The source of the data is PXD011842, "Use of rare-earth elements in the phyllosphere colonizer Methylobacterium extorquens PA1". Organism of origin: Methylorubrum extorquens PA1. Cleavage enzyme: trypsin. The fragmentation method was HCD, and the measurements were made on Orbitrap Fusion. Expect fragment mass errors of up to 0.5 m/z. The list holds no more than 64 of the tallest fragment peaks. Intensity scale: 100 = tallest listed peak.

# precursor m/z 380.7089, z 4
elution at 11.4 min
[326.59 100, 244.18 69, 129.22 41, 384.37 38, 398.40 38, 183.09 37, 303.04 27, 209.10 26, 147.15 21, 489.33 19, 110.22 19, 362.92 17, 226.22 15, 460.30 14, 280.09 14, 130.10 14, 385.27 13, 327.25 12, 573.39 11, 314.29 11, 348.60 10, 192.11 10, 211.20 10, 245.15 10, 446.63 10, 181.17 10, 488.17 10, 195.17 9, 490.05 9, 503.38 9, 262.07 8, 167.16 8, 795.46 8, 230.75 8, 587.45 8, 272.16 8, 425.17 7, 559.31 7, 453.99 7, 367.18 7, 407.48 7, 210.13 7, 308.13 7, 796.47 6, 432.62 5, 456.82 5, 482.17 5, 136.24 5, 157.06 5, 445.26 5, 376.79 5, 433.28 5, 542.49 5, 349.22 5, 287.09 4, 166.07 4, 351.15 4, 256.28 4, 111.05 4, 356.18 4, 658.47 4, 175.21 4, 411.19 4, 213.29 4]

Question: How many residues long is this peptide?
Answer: The peptide has 15 residues.

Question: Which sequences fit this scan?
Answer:
1) AHAAHIGHPIVGDPK [very high, 99%]

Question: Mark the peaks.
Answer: 110.22 (imm. H), 129.22 (y1-H2O), 147.15 (y1), 181.17 (a2), 209.10 (b2), 226.22 (y2-H2O), 244.18 (y2), 262.07 (b3-H2O), 280.09 (b3), 351.15 (b4), 398.40 (b8++), 446.63 (b9++), 460.30 (y9++ or a5), 488.17 (b5), 503.38 (b10++), 658.47 (b7), 795.46 (b8)